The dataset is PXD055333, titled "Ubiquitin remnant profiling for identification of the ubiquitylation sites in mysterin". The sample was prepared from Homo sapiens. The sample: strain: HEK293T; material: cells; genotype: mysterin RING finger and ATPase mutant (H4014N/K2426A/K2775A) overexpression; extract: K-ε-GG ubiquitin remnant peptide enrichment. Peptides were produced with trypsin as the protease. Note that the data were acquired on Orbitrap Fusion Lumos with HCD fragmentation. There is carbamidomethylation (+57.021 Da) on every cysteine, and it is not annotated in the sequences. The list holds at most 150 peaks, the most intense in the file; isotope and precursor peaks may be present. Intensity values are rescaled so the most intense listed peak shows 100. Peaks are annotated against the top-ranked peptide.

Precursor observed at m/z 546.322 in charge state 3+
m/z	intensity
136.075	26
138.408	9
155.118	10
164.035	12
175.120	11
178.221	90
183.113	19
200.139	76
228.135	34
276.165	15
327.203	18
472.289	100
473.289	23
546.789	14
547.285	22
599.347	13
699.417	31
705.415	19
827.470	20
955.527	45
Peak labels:
175.12,y(1)
276.17,y(2)
472.29,y(4)
699.42,y(6)
827.47,y(7)
955.53,y(8)
599.35,y(9)++
705.42,y(11)++
228.14,b(2)
327.20,b(3)
200.14,a(2)
473.29,y(4) 13C
Candidate peptides:
- NLVLK(+114.04)QQNLPVTR, probability 0.99
Modifications: a diglycine remnant of ubiquitin on K5
Calculated monoisotopic mass: 1635.9420 Da
Bond coverage: 9 of 12
Protein match: Sec1 family domain-containing protein 1 (SCFD1, Q8WVM8)
Location: 537-549
Precursor neutral mass: 1635.944 Da
Stretches of unproven order: N1-L2, N8-L9, P10-V11